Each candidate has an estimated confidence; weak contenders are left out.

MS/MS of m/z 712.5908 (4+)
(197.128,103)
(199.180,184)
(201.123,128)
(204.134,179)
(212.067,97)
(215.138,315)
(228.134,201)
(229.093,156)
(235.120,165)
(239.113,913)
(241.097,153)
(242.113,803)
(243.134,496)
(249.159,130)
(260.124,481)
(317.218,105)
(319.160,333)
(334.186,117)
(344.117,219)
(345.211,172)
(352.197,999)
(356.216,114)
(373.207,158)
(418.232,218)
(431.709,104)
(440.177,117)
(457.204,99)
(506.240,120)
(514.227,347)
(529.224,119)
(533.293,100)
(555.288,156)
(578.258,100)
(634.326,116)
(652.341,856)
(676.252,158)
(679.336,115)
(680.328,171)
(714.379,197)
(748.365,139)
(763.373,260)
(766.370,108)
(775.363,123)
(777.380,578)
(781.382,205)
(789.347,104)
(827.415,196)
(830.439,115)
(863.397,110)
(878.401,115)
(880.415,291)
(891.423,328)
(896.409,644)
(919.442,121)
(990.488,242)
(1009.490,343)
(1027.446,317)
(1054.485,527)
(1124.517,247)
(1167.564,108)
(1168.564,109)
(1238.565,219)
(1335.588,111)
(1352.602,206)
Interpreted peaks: y3 (319.160); y4 (418.232); y5 (555.288); y6 (652.341); y7 (781.382); y8 (896.409); y9 (1009.490); y10 (1124.517); y11 (1238.565); y12 (1352.602); b2 (239.113); b3 (352.197); b6 (679.336); b7 (766.370); b8 (880.415); b9 (1027.446); b9^2+ (514.227); y6-18 (634.326); y7-18 (763.373); y8-18 (878.401); y12-17 (1335.588); b3-18 (334.186); b8-18^2+ (431.709); int IE-28 (215.138); int IN (228.134); int NN (229.093); int PH (235.120); int IE (243.134); int NND (344.117); int IEL (356.216); int INND (457.204); int PTESN (529.224)
Match: THIPTESNM(ox)IELINNDIDEPHVGDK
Certainty: 0.99
Mods: oxidation on M9 | Formula: C120H191N33O45S | Theoretical neutral mass: 2846.3393 Da | Error: -1.8 ppm | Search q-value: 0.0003 | From protein: Serine/threonine-protein kinase CLA4 (CLA4, P48562) | Protein positions: 566-590 | Protein's organism: Saccharomyces cerevisiae | Precursor neutral mass: 2846.334 Da

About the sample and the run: In terms of species, the sample is from Saccharomyces cerevisiae. The study maps sites on the H3K79 methyltransferase Dot1p that are phosphorylated by the MAP kinase Hog1p, using in vitro kinase assays with dead-kinase controls (Hog1p-K52R, Hog1p-D144A) to rule out co-purified kinases. This entry holds one run: Dot1p purified from a yeast hog1 slt2 double-knockout strain. The sample: material: purified Dot1p protein (gel band). The digesting enzyme was trypsin. MS used: Q Exactive HF.